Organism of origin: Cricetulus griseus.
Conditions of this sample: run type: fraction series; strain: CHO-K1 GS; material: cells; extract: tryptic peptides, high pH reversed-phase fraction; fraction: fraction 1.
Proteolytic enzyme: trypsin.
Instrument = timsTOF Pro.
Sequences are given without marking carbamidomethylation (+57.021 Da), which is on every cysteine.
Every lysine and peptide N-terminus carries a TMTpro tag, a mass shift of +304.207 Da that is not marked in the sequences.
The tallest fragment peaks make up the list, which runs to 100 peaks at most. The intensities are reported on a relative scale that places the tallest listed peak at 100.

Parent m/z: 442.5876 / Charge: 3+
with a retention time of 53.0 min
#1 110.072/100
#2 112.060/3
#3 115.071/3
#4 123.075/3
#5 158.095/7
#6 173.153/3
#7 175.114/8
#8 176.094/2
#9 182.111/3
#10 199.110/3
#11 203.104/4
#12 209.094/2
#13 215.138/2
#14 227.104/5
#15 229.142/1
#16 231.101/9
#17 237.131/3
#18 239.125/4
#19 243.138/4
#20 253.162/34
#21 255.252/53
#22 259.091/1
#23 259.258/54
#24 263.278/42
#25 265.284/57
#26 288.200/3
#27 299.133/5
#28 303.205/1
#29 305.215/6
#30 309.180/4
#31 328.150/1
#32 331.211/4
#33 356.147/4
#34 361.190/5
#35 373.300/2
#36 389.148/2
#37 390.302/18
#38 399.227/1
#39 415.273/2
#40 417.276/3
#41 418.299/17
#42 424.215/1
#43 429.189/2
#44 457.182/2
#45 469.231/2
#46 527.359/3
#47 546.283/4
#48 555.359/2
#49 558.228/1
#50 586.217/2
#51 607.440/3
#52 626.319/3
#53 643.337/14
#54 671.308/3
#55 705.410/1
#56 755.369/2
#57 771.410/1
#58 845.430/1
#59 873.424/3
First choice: LHQPEEIR, 98%
Modified residues: only the fixed ones
Formula: C52[13C]7H97N15[15N]2O17
Theoretical neutral mass: 1324.7424 Da
Matched intensity: 34%
Cleavages seen: 5 of 7
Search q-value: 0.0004
Neutral mass: 1324.741 Da
Annotation: 110.072 imm H, 158.095 y1-NH3, 288.200 y2, 305.215 tag ion, 356.147 internal PEE, 390.302 a1, 418.299 b1, 469.231 internal PEEI, 527.359 a2, 546.283 y4, 555.359 b2, 626.319 y5-NH3, 643.337 y5, 771.410 y6